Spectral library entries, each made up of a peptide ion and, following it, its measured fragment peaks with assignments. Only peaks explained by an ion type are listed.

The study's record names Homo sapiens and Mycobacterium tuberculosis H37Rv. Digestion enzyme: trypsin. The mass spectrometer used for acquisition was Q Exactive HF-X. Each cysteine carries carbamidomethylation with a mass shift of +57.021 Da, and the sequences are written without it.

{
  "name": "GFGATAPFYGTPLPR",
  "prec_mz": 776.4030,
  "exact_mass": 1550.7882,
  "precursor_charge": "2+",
  "data": [[120.0810, 466, "immonium F"], [136.0760, 200, "immonium Y"], [175.1190, 110, "y1"], [177.1020, 74, "a2"], [205.0970, 54, "b2"], [230.1130, 62, "GAT internal"], [255.1450, 50, "y2-NH3"], [262.1190, 131, "b3"], [276.1350, 61, "FGA internal"], [416.1930, 72, "b5-H2O"], [482.3110, 42, "y4"], [487.2300, 158, "b6-H2O"], [524.2840, 56, "y9++"], [640.3810, 87, "y6"], [803.4430, 58, "y7"], [950.5120, 43, "y8"], [1047.5620, 1000, "y9"], [1118.5980, 124, "y10"], [1219.6420, 132, "y11"]]
}
Match probability: 99%

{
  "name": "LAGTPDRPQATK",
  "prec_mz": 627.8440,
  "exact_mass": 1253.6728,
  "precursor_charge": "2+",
  "data": [[129.1020, 307, "y1-H2O"], [130.0870, 103, "y1-NH3"], [147.1130, 286, "y1"], [157.1340, 379, "a2"], [159.0760, 107, "GT internal"], [185.1290, 348, "b2"], [242.1500, 213, "b3"], [248.1610, 167, "y2"], [319.1950, 97, "y3"], [343.1980, 106, "b4"], [456.7480, 302, "y8++"], [507.2770, 91, "y9++"], [535.7830, 209, "y10++"], [571.3040, 197, "y11++"], [618.8410, 141, "prec-H2O++"], [700.4120, 122, "y6"], [912.4930, 1000, "y8"], [1070.5601, 357, "y10"], [1108.5861, 114, "b11"], [1141.5920, 167, "y11"]]
}
Match probability: 99%

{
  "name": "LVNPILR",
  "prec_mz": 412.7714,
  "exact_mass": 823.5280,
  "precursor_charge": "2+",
  "data": [[175.1190, 246, "y1"], [185.1650, 798, "a2"], [211.1450, 40, "PI internal"], [213.1600, 283, "b2"], [249.6730, 107, "y4++"], [288.2020, 51, "y2"], [325.1860, 115, "NPI internal"], [327.2040, 34, "b3"], [401.2870, 50, "y3"], [480.3290, 36, "y4-H2O"], [498.3410, 500, "y4"], [595.3560, 91, "y5-NH3"], [612.3830, 1000, "y5"], [711.4520, 166, "y6"]]
}
Match probability: 99%

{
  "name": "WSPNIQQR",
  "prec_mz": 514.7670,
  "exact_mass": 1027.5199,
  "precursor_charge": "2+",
  "data": [[159.0920, 352, "immonium W"], [175.1190, 347, "y1"], [246.1230, 99, "a2"], [274.1170, 94, "b2"], [303.1780, 117, "y2"], [369.6980, 121, "y6-NH3++"], [378.2110, 604, "y6++"], [431.2330, 210, "y3"], [544.3170, 179, "y4"], [658.3620, 304, "y5"], [755.4160, 1000, "y6"], [842.4450, 325, "y7"]]
}
Match probability: 99%